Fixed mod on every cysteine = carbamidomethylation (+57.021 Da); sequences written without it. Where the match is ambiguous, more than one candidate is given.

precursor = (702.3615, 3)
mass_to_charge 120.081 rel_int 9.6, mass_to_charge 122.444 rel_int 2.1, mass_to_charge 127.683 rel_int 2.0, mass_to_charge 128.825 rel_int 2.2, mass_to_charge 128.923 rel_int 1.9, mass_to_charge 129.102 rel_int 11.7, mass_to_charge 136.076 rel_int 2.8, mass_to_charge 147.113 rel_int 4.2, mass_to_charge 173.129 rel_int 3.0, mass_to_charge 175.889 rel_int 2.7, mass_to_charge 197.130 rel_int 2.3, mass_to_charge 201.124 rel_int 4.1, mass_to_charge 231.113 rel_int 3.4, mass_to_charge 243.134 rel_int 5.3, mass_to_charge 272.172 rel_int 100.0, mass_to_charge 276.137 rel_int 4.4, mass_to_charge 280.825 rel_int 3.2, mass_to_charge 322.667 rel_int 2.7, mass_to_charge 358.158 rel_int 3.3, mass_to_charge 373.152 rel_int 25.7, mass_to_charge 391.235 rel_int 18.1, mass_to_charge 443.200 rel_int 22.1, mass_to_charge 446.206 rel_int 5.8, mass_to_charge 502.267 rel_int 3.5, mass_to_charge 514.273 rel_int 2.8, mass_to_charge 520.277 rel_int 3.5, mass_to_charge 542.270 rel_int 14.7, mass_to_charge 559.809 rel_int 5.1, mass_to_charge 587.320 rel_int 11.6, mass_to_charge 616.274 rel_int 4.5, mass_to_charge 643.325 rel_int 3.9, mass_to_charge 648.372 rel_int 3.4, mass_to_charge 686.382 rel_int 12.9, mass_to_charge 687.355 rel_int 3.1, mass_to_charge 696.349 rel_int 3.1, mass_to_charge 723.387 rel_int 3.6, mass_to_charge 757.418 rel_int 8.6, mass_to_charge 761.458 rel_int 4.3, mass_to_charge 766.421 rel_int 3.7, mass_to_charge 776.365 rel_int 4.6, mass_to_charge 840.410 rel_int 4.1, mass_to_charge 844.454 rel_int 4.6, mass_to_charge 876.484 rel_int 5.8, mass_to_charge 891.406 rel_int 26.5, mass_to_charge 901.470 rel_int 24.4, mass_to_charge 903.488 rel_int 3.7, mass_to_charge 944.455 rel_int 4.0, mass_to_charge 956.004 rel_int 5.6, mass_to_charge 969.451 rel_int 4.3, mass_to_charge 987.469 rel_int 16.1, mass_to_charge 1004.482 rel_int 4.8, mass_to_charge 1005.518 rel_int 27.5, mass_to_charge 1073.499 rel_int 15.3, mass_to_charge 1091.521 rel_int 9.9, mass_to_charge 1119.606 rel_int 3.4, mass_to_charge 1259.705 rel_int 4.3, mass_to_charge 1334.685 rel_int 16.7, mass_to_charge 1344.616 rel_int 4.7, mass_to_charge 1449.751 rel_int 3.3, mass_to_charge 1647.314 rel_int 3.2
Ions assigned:
ion	m/z
imm(F)	120.081
int(IS-CO)	173.129
int(IS)	201.124
y_2+	272.172
b_2+	276.137
b_8++	446.206
y_5+	587.320
int(PNAFAD)	616.274
y_6+	686.382
p-H2O+++	696.349
y_7+	757.418
b_7+	776.365
y_8+	844.454
b_8+	891.406
y_9+	901.470
b_9-NH3+	987.469
b_9+	1004.482
b_10-H2O+	1073.499
b_10+	1091.521
Best hit: M(ox)KPNAFADISLGSAVISDPR [0.99]
Modified residues: oxidation on M1 | Theoretical neutral mass: 2104.0623 Da | Bond coverage: 11 of 19 | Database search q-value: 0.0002 | Source protein: Probable nucleoporin Nup58 isoform X1 (LOC113500020, A0A7E5W738) | Residues: 459-478 | Taxon: Trichoplusia ni | Observed mass: 2104.063 Da

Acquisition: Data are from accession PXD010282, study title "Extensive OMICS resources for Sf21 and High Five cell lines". Organisms in this study: Spodoptera frugiperda and Trichoplusia ni. The sample: strain: High Five; material: cells; extract: tryptic peptides, high pH reversed-phase prefractionated; method: MaxQuant Andromeda peak list, HCD FTMS. Cleaved with trypsin. Fragments with a clear isotope pattern were recalculated as singly charged ions.